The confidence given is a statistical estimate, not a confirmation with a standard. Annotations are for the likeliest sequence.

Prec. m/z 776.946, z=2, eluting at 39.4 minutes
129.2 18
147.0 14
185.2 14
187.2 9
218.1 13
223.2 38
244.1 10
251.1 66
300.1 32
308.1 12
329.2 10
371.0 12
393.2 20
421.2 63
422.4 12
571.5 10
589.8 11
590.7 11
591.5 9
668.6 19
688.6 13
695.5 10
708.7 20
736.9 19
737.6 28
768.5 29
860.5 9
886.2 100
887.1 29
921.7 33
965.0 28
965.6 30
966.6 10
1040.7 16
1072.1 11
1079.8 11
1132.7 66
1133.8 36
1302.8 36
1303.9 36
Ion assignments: 147.0 y1, 218.1 y2, 223.2 a2, 251.1 b2, 308.1 b3, 329.2 y3-H2O, 393.2 a4, 421.2 b4, 422.4 b4 iso1, 668.6 b12^2, 708.7 y13^2, 860.5 b8-H2O, 1132.7 y10, 1133.8 y10 iso1, 1302.8 y12, 1303.9 y12 iso1
Best hit: HLGLPVFNTVKEAK
Probability correct: 90%
Alternative assignments: none
PTMs: none; Formula: C72H117N19O19; Monoisotopic mass: 1551.8773 Da; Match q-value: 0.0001; Protein: Succinate--CoA ligase [ADP/GDP-forming] subunit alpha, mitochondrial (Suclg1, Q9WUM5); Residues: 95-108; Species: Mus musculus; Precursor neutral mass: 1551.877 Da; Residues whose order the peaks leave open: P5-E12

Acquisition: Sample organism: Mus musculus. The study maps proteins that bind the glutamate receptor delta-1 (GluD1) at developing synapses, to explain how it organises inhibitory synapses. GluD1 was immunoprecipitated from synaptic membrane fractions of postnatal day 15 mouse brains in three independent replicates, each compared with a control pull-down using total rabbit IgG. Experimental condition: strain: Swiss; material: brain synaptic membrane fraction; time: postnatal day 15; extract: immunoprecipitation, on-bead tryptic digest. The digesting enzyme was trypsin. Instrument = Orbitrap Fusion Lumos; fragmentation = HCD. Fragment masses are of low resolution, good to about 0.5 m/z.